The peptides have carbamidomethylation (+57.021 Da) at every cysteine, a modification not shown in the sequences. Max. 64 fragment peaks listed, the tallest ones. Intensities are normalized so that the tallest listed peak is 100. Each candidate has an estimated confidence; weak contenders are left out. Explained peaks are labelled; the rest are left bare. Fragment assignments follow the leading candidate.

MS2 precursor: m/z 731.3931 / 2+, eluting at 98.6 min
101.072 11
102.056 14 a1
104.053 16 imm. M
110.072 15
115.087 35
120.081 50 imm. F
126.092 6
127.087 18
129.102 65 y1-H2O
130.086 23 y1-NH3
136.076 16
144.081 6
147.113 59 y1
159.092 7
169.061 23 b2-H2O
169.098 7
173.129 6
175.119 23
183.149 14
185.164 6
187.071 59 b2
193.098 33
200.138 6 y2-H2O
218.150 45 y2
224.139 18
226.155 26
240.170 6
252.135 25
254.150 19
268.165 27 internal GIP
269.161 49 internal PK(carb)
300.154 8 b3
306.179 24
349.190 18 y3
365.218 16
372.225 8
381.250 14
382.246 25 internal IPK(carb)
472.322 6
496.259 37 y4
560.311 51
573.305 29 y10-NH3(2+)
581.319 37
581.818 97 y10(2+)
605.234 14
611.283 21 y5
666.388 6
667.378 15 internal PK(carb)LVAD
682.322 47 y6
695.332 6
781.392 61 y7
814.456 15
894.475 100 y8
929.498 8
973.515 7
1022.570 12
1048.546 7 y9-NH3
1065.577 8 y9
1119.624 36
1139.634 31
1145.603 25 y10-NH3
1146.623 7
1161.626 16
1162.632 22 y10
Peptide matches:
1) EGIPK(carb)LVADFMAK	0.95
2) (carb)-EGIPKLVADFMAK	0.05
The fragments leave the site open.
Modifications: carbamylation on K5; Formula: C66H108N16O19S; Mass error: +1.3 ppm; Matched intensity: 61%; Bonds covered: 11 of 12; Protein: All-trans-retinol dehydrogenase [NAD(+)] ADH1B (ADH1B, P00325); Residues: 327-339; Protein's organism: Homo sapiens; Residues whose order the peaks leave open: E1-G2

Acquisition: The sample comes from Homo sapiens. Experimental condition: material: liver tissue; method: LC-MS/MS, Q Exactive HF. Enzyme used for proteolysis: trypsin. Fragmentation used: HCD.